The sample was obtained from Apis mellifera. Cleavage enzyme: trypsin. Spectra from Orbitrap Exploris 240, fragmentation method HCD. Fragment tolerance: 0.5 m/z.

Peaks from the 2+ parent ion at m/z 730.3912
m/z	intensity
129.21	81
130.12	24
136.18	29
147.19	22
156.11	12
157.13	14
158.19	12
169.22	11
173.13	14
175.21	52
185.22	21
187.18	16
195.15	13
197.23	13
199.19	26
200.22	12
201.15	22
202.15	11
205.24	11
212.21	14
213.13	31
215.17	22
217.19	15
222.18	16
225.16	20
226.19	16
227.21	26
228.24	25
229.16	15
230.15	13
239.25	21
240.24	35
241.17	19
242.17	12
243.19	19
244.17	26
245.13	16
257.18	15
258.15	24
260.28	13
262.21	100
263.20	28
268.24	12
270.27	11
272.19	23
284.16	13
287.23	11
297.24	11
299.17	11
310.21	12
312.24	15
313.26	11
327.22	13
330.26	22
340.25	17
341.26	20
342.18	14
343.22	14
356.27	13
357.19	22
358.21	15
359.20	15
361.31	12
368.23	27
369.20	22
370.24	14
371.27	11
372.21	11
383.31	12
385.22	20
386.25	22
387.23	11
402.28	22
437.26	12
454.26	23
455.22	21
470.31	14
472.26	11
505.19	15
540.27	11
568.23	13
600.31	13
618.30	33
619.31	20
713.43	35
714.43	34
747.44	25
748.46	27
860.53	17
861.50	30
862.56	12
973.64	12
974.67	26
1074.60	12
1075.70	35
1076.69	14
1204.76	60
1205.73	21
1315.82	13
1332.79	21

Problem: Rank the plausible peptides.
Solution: KQETLIELQDSR
Est. probability: 0.99
Other contenders: nothing close

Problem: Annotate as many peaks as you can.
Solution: {"157.13": "y1-H2O", "175.21": "y1", "239.25": "b2-H2O", "240.24": "b2-NH3", "244.17": "y2-H2O", "257.18": "b2", "262.21": "y2", "359.20": "y3-H2O", "368.23": "b3-H2O", "386.25": "b3", "470.31": "b4-NH3", "505.19": "y4", "600.31": "b5 or y5-H2O", "618.30": "y5", "713.43": "b6", "747.44": "y6", "860.53": "y7", "973.64": "y8", "1074.60": "y9"}

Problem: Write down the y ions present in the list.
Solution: y1, y2, y4, y5, y6, y7, y8 and y9.